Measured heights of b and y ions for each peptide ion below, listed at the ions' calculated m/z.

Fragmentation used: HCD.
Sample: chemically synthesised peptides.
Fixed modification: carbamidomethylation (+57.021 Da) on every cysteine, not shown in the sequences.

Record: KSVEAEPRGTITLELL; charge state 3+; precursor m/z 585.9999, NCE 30
[132.102, 19] (y1)
[216.134, 1] (b2)
[245.186, 15] (y2)
[444.245, 1] (b4)
[584.820, 5] (b11^2)
[621.359, 1] (y11^2)
[635.344, 19] (b12^2)
[644.325, 3] (b6)
[691.886, 29] (b13^2)
[756.407, 100] (b14^2)
[812.949, 18] (b15^2)

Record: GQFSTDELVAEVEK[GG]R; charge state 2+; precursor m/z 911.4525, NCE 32
[175.119, 11] (y1)
[186.087, 45] (b2)
[333.156, 10] (b3)
[417.257, 20] (y2)
[420.188, 5] (b4)
[546.299, 12] (y3)
[636.262, 2] (b6)
[645.368, 22] (y4)
[765.305, 3] (b7)
[774.410, 28] (y5)
[845.448, 100] (y6)
[878.389, 3] (b8)
[944.516, 78] (y7)
[1057.600, 40] (y8)
[1186.643, 25] (y9)
[1301.670, 32] (y10)
[1402.717, 25] (y11)
[1489.749, 29] (y12)
[1636.818, 9] (y13)

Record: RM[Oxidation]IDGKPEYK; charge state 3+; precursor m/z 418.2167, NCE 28
[147.113, 11] (y1)
[268.639, 27] (y4^2)
[304.144, 7] (b2)
[310.176, 43] (y2)
[361.198, 25] (y6^2)
[407.716, 3] (b7^2)
[417.228, 9] (b3)
[439.219, 6] (y3)
[472.237, 11] (b8^2)
[532.255, 43] (b4)
[536.271, 100] (y4)
[553.769, 4] (b9^2)
[589.276, 24] (b5)
[664.366, 1] (y5)
[717.371, 8] (b6)
[721.388, 4] (y6)
[836.415, 2] (y7)

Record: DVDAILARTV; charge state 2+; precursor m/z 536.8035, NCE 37
[118.086, 1] (y1)
[215.103, 51] (b2)
[219.134, 7] (y2)
[330.130, 76] (b3)
[375.235, 11] (y3)
[401.167, 27] (b4)
[446.272, 44] (y4)
[514.251, 3] (b5)
[559.356, 100] (y5)
[672.440, 50] (y6)
[743.477, 40] (y7)
[854.473, 1] (b8)
[858.504, 67] (y8)

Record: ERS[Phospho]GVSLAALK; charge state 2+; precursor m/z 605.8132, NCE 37
[147.113, 100] (y1)
[260.197, 59] (y2)
[286.151, 10] (b2)
[331.234, 24] (y3)
[402.271, 17] (y4)
[405.181, 6] (b7^2)
[440.700, 4] (b8^2)
[453.149, 9] (b3)
[515.355, 4] (y5)
[541.292, 3] (y10^2)
[602.387, 13] (y6)
[609.239, 12] (b5)
[696.271, 8] (b6)
[758.477, 6] (y8)
[809.355, 13] (b7)
[880.392, 31] (b8)
[951.430, 34] (b9)
[1064.514, 6] (b10)

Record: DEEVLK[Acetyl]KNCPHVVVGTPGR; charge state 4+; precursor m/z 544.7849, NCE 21
[165.100, 12] (y3^2)
[245.077, 24] (b2)
[329.193, 23] (y3)
[374.119, 9] (b3)
[430.241, 1] (y4)
[473.188, 3] (b4)
[474.254, 4] (y13^3)
[487.262, 9] (y5)
[497.914, 1] (b12^3)
[509.793, 4] (y10^2)
[530.956, 9] (y14^3)
[563.959, 1] (b14^3)
[568.651, 23] (y15^3)
[579.777, 2] (b9^2)
[582.966, 1] (b15^3)
[586.331, 5] (y6)
[601.673, 35] (y16^3)
[616.649, 3] (b16^3)
[644.688, 100] (y17^3)
[646.830, 3] (y12^2)
[687.702, 1] (y18^3)
[696.832, 3] (b11^2)
[710.878, 1] (y13^2)
[746.367, 2] (b12^2)
[795.901, 9] (b13^2)
[845.435, 4] (b14^2)
[873.946, 13] (b15^2)
[924.470, 4] (b16^2)

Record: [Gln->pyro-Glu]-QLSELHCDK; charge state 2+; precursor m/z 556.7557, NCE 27
[147.113, 17] (y1)
[225.123, 7] (b2)
[262.140, 12] (y2)
[280.118, 3] (y4^2)
[312.155, 21] (b3)
[336.660, 13] (y5^2)
[401.182, 12] (y6^2)
[422.170, 58] (y3)
[441.198, 30] (b4)
[444.698, 59] (y7^2)
[501.240, 3] (y8^2)
[554.282, 4] (b5)
[559.229, 100] (y4)
[672.313, 49] (y5)
[691.341, 20] (b6)
[801.356, 10] (y6)
[851.372, 4] (b7)
[888.388, 13] (y7)
[966.399, 21] (b8)

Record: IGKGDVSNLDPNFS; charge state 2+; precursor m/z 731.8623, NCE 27
[171.113, 1] (b2)
[253.118, 29] (y2)
[299.208, 3] (b3)
[356.229, 2] (b4)
[367.161, 5] (y3)
[464.214, 88] (y4)
[471.256, 8] (b5)
[500.259, 8] (b10^2)
[548.785, 3] (b11^2)
[570.325, 20] (b6)
[579.241, 14] (y5)
[605.807, 19] (b12^2)
[657.357, 10] (b7)
[675.320, 4] (y13^2)
[679.341, 26] (b13^2)
[692.325, 2] (y6)
[771.400, 9] (b8)
[806.368, 1] (y7)
[884.484, 21] (b9)
[893.400, 4] (y8)
[999.511, 100] (b10)
[1096.563, 2] (b11)
[1210.606, 22] (b12)
[1349.633, 1] (y13)

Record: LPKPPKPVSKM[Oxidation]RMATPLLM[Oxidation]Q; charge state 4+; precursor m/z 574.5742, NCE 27
[147.076, 69] (y1)
[211.144, 11] (b2)
[294.112, 38] (y2)
[331.223, 3] (b6^2)
[339.239, 12] (b3)
[407.196, 5] (y3)
[429.284, 2] (b8^2)
[436.292, 1] (b4)
[520.280, 1] (y4)
[560.321, 17] (b15^3)
[592.672, 23] (b16^3)
[610.365, 2] (b11^2)
[617.333, 1] (y5)
[630.367, 100] (b17^3)
[661.440, 4] (b6)
[668.062, 86] (b18^3)
[717.073, 27] (b19^3)
[718.380, 2] (y6)
[728.068, 2] (y19^3)
[769.399, 5] (y13^2)
[789.455, 2] (b14^2)
[839.978, 12] (b15^2)
[888.505, 2] (b16^2)
[945.047, 41] (b17^2)
[1001.589, 16] (b18^2)

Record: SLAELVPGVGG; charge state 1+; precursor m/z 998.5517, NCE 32
[201.123, 4] (b2)
[232.129, 5] (y3)
[272.160, 7] (b3)
[289.151, 3] (y4)
[386.203, 100] (y5)
[401.203, 27] (b4)
[485.272, 7] (y6)
[514.287, 25] (b5)
[613.356, 7] (b6)
[767.430, 5] (b8)
[866.498, 2] (b9)

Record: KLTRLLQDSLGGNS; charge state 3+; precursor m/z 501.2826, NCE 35
[106.050, 72] (y1)
[220.093, 13] (y2)
[242.186, 6] (b2)
[277.114, 1] (y3)
[334.136, 1] (y4)
[363.255, 6] (b6^2)
[427.285, 10] (b7^2)
[484.798, 41] (b8^2)
[499.335, 4] (b4)
[528.314, 100] (b9^2)
[584.856, 19] (b10^2)
[613.367, 21] (b11^2)
[641.878, 22] (b12^2)
[698.899, 8] (b13^2)
[725.503, 10] (b6)
[853.562, 8] (b7)
[968.589, 8] (b8)
[1055.621, 10] (b9)
[1168.705, 2] (b10)

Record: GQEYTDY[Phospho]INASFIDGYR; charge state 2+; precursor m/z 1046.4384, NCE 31
[175.119, 20] (y1)
[186.087, 66] (b2)
[315.130, 55] (b3)
[338.182, 3] (y2)
[395.204, 100] (y3)
[478.193, 3] (b4)
[510.231, 39] (y4)
[579.241, 3] (b5)
[623.315, 26] (y5)
[770.383, 34] (y6)
[857.415, 60] (y7)
[928.452, 41] (y8)
[937.298, 3] (b7)
[1042.495, 82] (y9)
[1155.579, 35] (y10)
[1398.609, 19] (y11)
[1513.636, 19] (y12)
[1614.684, 26] (y13)
[1777.747, 3] (y14)

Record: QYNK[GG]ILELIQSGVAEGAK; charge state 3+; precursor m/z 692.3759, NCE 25
[147.113, 4] (y1)
[275.171, 6] (y3)
[292.129, 4] (b2)
[404.214, 4] (y4)
[406.172, 1] (b3)
[423.719, 14] (y9^2)
[437.743, 1] (b6^2)
[475.251, 14] (y5)
[480.261, 11] (y10^2)
[502.264, 19] (b7^2)
[536.803, 7] (y11^2)
[558.806, 46] (b8^2)
[574.320, 6] (y6)
[615.348, 14] (b9^2)
[631.341, 45] (y7)
[648.310, 2] (b4)
[657.867, 4] (y13^2)
[679.377, 6] (b10^2)
[718.373, 83] (y8)
[722.893, 5] (b11^2)
[751.404, 2] (b12^2)
[761.394, 7] (b5)
[800.938, 1] (b13^2)
[835.478, 2] (y15^2)
[836.457, 2] (b14^2)
[846.432, 100] (y9)
[874.478, 7] (b6)
[892.499, 7] (y16^2)
[959.516, 31] (y10)
[1003.521, 16] (b7)
[1072.600, 9] (y11)
[1116.605, 24] (b8)
[1201.642, 4] (y12)
[1229.689, 8] (b9)
[1314.726, 2] (y13)

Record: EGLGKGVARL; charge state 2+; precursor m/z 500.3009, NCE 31
[132.102, 9] (y1)
[187.071, 25] (b2)
[288.203, 4] (y2)
[300.155, 4] (b3)
[322.216, 11] (y6^2)
[350.727, 31] (y7^2)
[359.240, 9] (y3)
[407.269, 18] (y8^2)
[434.754, 34] (b9^2)
[435.780, 34] (y9^2)
[458.309, 5] (y4)
[515.330, 100] (y5)
[643.425, 18] (y6)
[700.446, 73] (y7)
[813.531, 5] (y8)